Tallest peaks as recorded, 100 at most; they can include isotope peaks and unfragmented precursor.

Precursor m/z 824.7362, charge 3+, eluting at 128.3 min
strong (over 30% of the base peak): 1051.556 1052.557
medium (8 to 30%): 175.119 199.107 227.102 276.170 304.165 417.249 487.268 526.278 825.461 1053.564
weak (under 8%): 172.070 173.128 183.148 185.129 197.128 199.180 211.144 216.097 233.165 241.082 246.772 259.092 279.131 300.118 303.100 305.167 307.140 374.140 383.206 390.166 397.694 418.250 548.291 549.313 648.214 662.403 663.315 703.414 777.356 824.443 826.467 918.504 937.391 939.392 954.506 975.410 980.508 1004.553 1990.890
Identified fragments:
y1 175.119
IP-CO internal 183.148
PE-CO internal 199.107
IP internal 211.144
PE internal 227.102
EE-H2O internal 241.082
EE internal 259.092
a2 276.170
b2 304.165
b2 iso1 305.167
PEY internal 390.166
b3 417.249
b3 iso1 418.250
y8++ 526.278
b4 548.291
y4 549.313
y5 662.403
b5 663.315
b6 777.356
b7 937.391
y7 954.506
y8 1051.556
y8 iso1 1052.557
y8 iso2 1053.564
Interpretation: [Carbamidomethyl]-VFIMDNC[Carbamidomethyl]EELIPEYLNFIR [fair]

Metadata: Organism: Homo sapiens. Sample details: strain: SW1710; material: cultured cells; genotype: empty vector control; health: urothelial carcinoma; medium: DMEM GlutaMAX with 10% fetal calf serum. The proteins had been digested by trypsin. For these measurements the instrument was Q Exactive and fragmentation was done by HCD.